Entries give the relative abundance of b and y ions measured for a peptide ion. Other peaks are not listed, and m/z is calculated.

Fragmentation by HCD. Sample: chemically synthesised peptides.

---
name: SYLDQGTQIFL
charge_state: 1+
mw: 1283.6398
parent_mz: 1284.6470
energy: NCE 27
peaks:
  251.103: 0.162  # b2
  607.272: 0.223  # b5
  765.341: 0.319  # b7
  893.400: 0.481  # b8
  1006.484: 1.000  # b9

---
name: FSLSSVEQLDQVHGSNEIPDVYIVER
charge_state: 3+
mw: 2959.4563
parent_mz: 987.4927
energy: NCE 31
peaks:
  175.119: 0.265  # y1
  235.108: 0.402  # b2
  304.162: 0.074  # y2
  348.192: 0.172  # b3
  403.230: 0.146  # y3
  435.224: 0.108  # b4
  495.766: 0.101  # y8 2+
  516.314: 0.161  # y4
  679.377: 0.179  # y5
  778.446: 0.268  # y6
  814.407: 0.172  # y14 2+
  863.942: 0.057  # y15 2+
  893.473: 0.050  # y7
  927.971: 0.056  # y16 2+
  985.484: 0.155  # y17 2+
  985.976: 0.205  # b18 2+
  990.525: 1.000  # y8
  991.509: 0.727  # b9
  1042.026: 0.052  # y18 2+
  1103.609: 0.120  # y9
  1106.056: 0.091  # y19 2+
  1106.536: 0.142  # b10
  1170.577: 0.171  # y20 2+
  1220.111: 0.092  # y21 2+
  1232.652: 0.089  # y10
  1263.627: 0.093  # y22 2+
  1307.143: 0.078  # y23 2+
  1346.695: 0.060  # y11
  1433.727: 0.050  # y12
  1490.749: 0.216  # y13
  1627.807: 0.136  # y14

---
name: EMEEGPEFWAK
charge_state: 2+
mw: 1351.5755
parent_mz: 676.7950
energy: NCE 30
peaks:
  147.113: 0.168  # y1
  218.150: 0.245  # y2
  261.090: 0.229  # b2
  389.200: 0.089  # y6 2+
  390.133: 0.087  # b3
  404.229: 0.354  # y3
  417.711: 0.060  # y7 2+
  519.176: 0.010  # b4
  551.298: 0.263  # y4
  576.197: 0.010  # b5
  680.340: 0.056  # y5
  777.393: 0.465  # y6
  834.414: 1.000  # y7
  963.457: 0.407  # y8
  1092.500: 0.445  # y9
  1223.540: 0.011  # y10